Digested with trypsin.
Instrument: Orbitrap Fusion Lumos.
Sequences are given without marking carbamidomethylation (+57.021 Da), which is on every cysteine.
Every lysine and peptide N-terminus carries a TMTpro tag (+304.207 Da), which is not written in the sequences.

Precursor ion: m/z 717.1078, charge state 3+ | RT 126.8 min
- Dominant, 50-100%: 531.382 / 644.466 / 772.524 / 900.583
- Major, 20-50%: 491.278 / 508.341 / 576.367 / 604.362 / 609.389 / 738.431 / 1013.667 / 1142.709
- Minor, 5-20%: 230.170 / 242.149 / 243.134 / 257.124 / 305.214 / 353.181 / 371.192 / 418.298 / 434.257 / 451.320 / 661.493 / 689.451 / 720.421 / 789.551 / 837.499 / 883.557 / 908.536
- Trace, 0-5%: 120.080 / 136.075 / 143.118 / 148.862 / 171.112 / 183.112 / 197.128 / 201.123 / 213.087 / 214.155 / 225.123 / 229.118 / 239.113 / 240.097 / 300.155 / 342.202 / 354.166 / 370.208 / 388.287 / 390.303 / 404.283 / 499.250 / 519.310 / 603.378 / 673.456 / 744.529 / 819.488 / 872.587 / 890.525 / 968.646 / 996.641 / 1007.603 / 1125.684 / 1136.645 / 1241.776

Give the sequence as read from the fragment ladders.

A neutral mass of 2148.302 Da follows from the precursor at m/z 717.1078 with charge 3+.

We read the y series from the C-terminus, starting from water plus a proton (19.018):
y1 451.320: +432.302 = K(+304.21)
y2 508.341: +57.021 = G
y3 609.389: +101.048 = T
y4 738.431: +129.042 = E
y5 837.499: +99.068 = V
y6 908.536: +71.037 = A
y7 1007.603: +99.067 = V
y8 1136.645: +129.042 = E
Last y -> MH+ (whole peptide): 1012.66 = a gap of unknown composition

Starting from a proton (1.007), the b series reads from the N-terminus:
b1 418.298: +417.291 = L/I with the terminal +304.21
b2 531.382: +113.084 = L/I
b3 644.466: +113.084 = L/I
b4 772.524: +128.058 = Q
b5 900.583: +128.059 = Q
b6 1013.667: +113.084 = L/I
b7 1142.709: +129.042 = E
b8 1241.776: +99.067 = V

The peptide assignment is LLLQQLEVAVETGK, for which the calculated mass is 2148.302 Da. The ladders do not distinguish L from I.

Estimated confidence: high, 99%
Matched peaks: 900.583 b5 | 772.524 b4 | 644.466 b3 | 531.382 b2 | 508.341 y2 | 1013.667 b6 | 609.389 y3 | 1142.709 b7 | 738.431 y4 | 451.320 y1 | 418.298 b1 | 837.499 y5 | 908.536 y6 | 257.124 int(QQ) | 242.149 int(LQ) | 243.134 int(LE) | 720.421 y4-H2O | 353.181 int(QLE-H2O) | 305.214 cleaved tag | 371.192 int(QLE) | 883.557 b5-NH3 | 229.118 int(EV) | 171.112 int(VA) | 390.303 a1 | 143.118 int(VA-CO) | 201.123 int(EV-CO) | 1125.684 b7-NH3 | 1007.603 y7 | 370.208 int(LQQ) | 819.488 y5-H2O | 1241.776 b8 | 744.529 a4 | 890.525 y6-H2O | 996.641 b6-NH3 | 225.123 int(LE-H2O) | 872.587 a5 | 300.155 int(EVA) | 214.155 int(LQ-CO) | 499.250 int(QQLE) | 342.202 int(LEV) | 1136.645 y8